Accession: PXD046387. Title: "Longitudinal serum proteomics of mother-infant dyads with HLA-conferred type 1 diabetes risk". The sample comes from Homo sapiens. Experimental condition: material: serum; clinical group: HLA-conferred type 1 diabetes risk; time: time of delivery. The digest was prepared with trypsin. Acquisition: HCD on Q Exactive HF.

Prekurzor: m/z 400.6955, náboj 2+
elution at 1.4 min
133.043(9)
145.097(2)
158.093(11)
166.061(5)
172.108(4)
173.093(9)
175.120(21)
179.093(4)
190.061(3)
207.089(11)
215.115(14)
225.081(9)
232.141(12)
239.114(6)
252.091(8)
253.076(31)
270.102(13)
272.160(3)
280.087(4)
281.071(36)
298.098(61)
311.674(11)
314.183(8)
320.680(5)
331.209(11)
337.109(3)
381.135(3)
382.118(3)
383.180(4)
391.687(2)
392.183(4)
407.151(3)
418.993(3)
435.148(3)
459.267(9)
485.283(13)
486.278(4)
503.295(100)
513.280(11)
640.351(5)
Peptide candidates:
1) C[+57.0215]HTAVGR 99%
Modifications: carbamidomethylation on C1; Formula: C31H53N13O10S; Calculated monoisotopic mass: 799.3759 Da; Mass error: +0.7 ppm; Intensity explained: 68%; Backbone bonds with an ion: 5 of 6; Protein: Serotransferrin (TF, P02787); Location: 469-475; Peptide ends: one end was not made by the enzyme
Fragment annotation: a1+ at 133.043, internal-TA-CO at 145.097, y1-NH3+ at 158.093, internal-TA at 173.093, y1+ at 175.120, y2-NH3+ at 215.115, y2+ at 232.141, internal-HT at 239.114, a2+ at 270.102, internal-TAV at 272.160, b2-H2O+ at 280.087, b2+ at 298.098, y6-H2O++ at 311.674, y3-NH3+ at 314.183, y6++ at 320.680, y3+ at 331.209, b3-H2O+ at 381.135, parent-H2O++ at 391.687, parent-NH3++ at 392.183, y5-H2O+ at 485.283, y5+ at 503.295, y6+ at 640.351